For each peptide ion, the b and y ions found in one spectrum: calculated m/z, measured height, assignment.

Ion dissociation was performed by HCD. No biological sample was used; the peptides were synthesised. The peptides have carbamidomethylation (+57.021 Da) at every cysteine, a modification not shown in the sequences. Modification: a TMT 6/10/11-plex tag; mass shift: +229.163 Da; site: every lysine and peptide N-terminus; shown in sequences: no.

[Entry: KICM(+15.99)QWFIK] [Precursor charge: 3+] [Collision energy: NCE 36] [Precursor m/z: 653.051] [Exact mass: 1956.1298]
m/e;int;Ion
294.2177;18;b1^2+
350.7597;18;b2^2+
376.2757;90;y1
430.7751;42;b3^2+
489.3598;77;y2
504.2928;15;b4^2+
568.3220;35;b5^2+
587.4281;16;b1
636.4282;100;y3
661.3617;20;b6^2+
700.5121;7;b2
734.8959;15;b7^2+
791.4379;8;b8^2+
822.5075;53;y4
950.5661;16;y5
1007.5782;10;b4
1135.6368;5;b5
1321.7161;2;b6
1581.8685;8;b8
//

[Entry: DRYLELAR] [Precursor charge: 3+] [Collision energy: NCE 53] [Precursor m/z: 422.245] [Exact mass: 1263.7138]
m/e;int;Ion
175.1190;100;y1
246.1561;23;y2
251.1528;50;b2^2+
332.6844;8;b3^2+
345.1971;46;b1
359.2401;22;y3
389.2265;4;b4^2+
453.7478;3;b5^2+
488.2827;11;y4
501.2982;2;b2
601.3668;6;y5
764.4301;2;y6
//

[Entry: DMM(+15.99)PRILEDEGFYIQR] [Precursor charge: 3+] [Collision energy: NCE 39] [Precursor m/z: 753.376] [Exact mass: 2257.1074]
m/e;int;Ion
175.1190;100;y1
303.1775;15;y2
345.1971;55;b1
416.2616;9;y3
438.7171;5;b5^2+
476.2376;27;b2
551.8011;2;b7^2+
579.3250;16;y4
616.3224;3;b8^2+
623.2730;21;b3
673.8359;12;b9^2+
726.3933;17;y5
738.3572;3;b10^2+
766.8680;15;b11^2+
783.4148;45;y6
818.4281;23;y13^2+
840.4022;12;b12^2+
876.4269;14;b5
912.4574;59;y7
921.9338;5;b13^2+
957.4661;2;y15^2+
1027.4844;21;y8
1156.5270;19;y9
1269.6110;13;y10
1382.6951;8;y11
//

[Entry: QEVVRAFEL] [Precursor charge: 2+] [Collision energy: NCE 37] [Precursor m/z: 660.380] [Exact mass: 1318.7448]
m/e;int;Ion
132.1019;12;y1
261.1445;7;y2
358.2288;55;b1
408.2129;3;y3
421.2583;70;b5^2+
456.7769;13;b6^2+
479.2500;2;y4
487.2714;66;b2
530.3110;26;b7^2+
586.3398;100;b3
594.8323;69;b8^2+
635.3511;16;y5
685.4082;47;b4
734.4196;10;y6
833.4880;26;y7
841.5093;2;b5
962.5306;31;y8
//

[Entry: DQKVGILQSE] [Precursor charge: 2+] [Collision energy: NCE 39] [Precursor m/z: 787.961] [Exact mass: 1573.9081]
m/e;int;Ion
148.0604;8;y1
235.0925;6;y2
345.1971;29;b1
363.1510;2;y3
473.2557;12;b2
493.8054;100;b5^2+
550.3474;50;b6^2+
606.8895;22;b7^2+
670.9188;12;b8^2+
714.4348;2;b9^2+
830.5136;9;b3
929.5820;4;b4
986.6035;10;b5
1099.6876;4;b6
1212.7716;1;b7
//

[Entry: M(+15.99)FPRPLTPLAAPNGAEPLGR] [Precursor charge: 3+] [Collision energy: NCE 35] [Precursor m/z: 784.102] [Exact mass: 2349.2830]
m/e;int;Ion
175.1190;24;y1
232.1404;6;y2
377.2056;8;b1
389.2176;4;b4^2+
442.2773;89;y4
455.7407;19;y9^2+
491.2592;1;y10^2+
494.2860;1;b6^2+
524.2740;5;b2
544.8098;5;b7^2+
571.3198;10;y5
593.3362;1;b8^2+
642.3569;8;y6
649.8782;10;b9^2+
682.3701;3;y14^2+
685.3968;20;b10^2+
699.3784;22;y7
720.9153;20;b11^2+
813.4213;27;y8
826.4632;3;b13^2+
854.9739;4;b14^2+
865.4890;3;y17^2+
890.4925;4;b15^2+
910.4741;100;y9
914.0154;15;y18^2+
955.0138;9;b16^2+
981.5112;25;y10
987.5647;18;b6
1052.5483;30;y11
1088.6124;6;b7
1165.6324;9;y12
1262.6852;44;y13
1363.7328;6;y14
1369.7864;3;b10
1440.8235;5;b11
1573.8696;20;y16
//

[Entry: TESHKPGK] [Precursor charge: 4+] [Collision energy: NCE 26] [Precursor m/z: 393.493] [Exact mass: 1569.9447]
m/e;int;Ion
265.6786;80;y3^2+
342.2271;1;y5^3+
342.6794;44;b4^2+
347.8746;58;b5^3+
371.2378;13;y6^3+
376.2757;8;y1
433.2972;30;y2
444.3076;44;y4^2+
460.2605;16;b2
512.8370;2;y5^2+
521.3083;84;b5^2+
530.3500;100;y3
547.2925;35;b3
684.3514;2;b4
//

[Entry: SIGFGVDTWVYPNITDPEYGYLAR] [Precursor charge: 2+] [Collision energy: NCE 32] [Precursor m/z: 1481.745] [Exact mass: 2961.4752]
m/e;int;Ion
175.1190;6;y1
317.2022;8;b1
430.2863;10;b2
487.3078;6;b3
579.3250;4;y5
634.3762;6;b4
691.3976;7;b5
742.3882;8;y6
790.4661;9;b6
905.4930;29;b7
968.4836;100;y8
1006.5406;10;b8
1083.5105;4;y9
1184.5582;4;y10
1192.6200;9;b9
1291.6884;18;b10
1454.7517;10;b11
1508.7380;13;y13
1671.8013;5;y14
//